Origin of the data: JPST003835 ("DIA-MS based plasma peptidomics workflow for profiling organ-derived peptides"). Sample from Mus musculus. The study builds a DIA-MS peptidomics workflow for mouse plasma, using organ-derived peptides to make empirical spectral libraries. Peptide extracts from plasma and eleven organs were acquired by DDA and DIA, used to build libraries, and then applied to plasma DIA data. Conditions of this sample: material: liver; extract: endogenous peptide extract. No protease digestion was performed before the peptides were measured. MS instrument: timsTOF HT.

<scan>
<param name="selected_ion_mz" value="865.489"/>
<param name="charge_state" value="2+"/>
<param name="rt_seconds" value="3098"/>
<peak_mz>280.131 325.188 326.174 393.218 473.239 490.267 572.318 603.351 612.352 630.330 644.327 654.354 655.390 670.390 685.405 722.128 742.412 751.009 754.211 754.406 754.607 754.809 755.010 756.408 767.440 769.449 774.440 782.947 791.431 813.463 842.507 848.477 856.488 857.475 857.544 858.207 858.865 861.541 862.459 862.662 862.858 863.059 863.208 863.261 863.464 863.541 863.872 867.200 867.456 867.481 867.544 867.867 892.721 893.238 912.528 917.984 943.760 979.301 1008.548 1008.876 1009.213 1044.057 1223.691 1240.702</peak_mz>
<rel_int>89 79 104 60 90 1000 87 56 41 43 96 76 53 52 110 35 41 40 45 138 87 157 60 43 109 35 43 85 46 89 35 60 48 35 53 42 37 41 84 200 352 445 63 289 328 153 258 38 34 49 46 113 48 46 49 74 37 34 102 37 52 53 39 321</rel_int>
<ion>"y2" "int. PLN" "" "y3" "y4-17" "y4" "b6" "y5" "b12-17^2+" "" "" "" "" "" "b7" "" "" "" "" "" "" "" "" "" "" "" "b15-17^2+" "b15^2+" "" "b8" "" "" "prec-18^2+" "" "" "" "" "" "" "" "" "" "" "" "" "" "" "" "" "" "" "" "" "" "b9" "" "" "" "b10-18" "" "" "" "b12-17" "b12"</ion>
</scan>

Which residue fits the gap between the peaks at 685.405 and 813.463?
For a gap of 128.058, the match is glutamine (Q), with residue mass 128.059.

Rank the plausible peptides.
GKAPFALQVNTLPLNF - 99%

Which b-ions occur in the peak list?
b6, b7, b8, b9, b12 and b15.

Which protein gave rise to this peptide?
Pregnancy zone protein (Pzp, Q61838), residues 1356 to 1371.

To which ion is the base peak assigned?
What appears at m/z 490.267 is y4, namely the last 4 residues (PLNF), charge 1+.